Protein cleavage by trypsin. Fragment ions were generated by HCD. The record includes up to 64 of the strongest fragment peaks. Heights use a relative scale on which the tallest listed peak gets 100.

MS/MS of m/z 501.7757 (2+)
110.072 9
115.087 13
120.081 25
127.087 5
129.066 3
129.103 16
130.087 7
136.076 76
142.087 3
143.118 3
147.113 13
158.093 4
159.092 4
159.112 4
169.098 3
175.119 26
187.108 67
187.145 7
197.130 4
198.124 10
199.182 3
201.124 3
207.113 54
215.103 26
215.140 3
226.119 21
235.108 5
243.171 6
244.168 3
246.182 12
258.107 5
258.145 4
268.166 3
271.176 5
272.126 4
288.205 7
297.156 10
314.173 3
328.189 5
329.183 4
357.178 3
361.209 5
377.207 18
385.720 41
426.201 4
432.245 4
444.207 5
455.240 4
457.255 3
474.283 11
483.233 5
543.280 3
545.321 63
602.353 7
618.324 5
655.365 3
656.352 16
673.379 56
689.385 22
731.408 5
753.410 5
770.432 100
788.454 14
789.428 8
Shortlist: {"DVVSVAADVK": "99%"}
Modifications: none
Calculated monoisotopic mass: 1001.5393 Da
Bonds covered: 7 of 9
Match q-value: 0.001
Peak assignments:
110.072 9 ?
115.087 13 ?
120.081 25 ?
127.087 5 ?
129.066 3 ?
129.103 16 y1-H2O
130.087 7 y1-NH3
136.076 76 ?
142.087 3 ?
143.118 3 ?
147.113 13 y1
158.093 4 ?
159.092 4 ?
159.112 4 ?
169.098 3 ?
175.119 26 ?
187.108 67 a2
187.145 7 ?
197.130 4 ?
198.124 10 ?
199.182 3 ?
201.124 3 ?
207.113 54 ?
215.103 26 b2
215.140 3 ?
226.119 21 ?
235.108 5 ?
243.171 6 ?
244.168 3 ?
246.182 12 y2
258.107 5 int. AAD
258.145 4 int. SVA
268.166 3 ?
271.176 5 ?
272.126 4 ?
288.205 7 ?
297.156 10 ?
314.173 3 b3
328.189 5 ?
329.183 4 int. SVAA
357.178 3 int. VAAD
361.209 5 y3
377.207 18 ?
385.720 41 ?
426.201 4 ?
432.245 4 y4
444.207 5 ?
455.240 4 ?
457.255 3 ?
474.283 11 ?
483.233 5 ?
543.280 3 ?
545.321 63 ?
602.353 7 y6
618.324 5 ?
655.365 3 ?
656.352 16 ?
673.379 56 ?
689.385 22 y7
731.408 5 ?
753.410 5 ?
770.432 100 ?
788.454 14 y8
789.428 8 ?
Likely co-fragmented peptide: AYPQAWIR/2 at m/z 502.77, with 175.119 is y1 | 235.108 is b2 | 288.205 is y2 | 474.283 is y3 | 545.321 is y4 | 673.379 is y5 | 770.432 is y6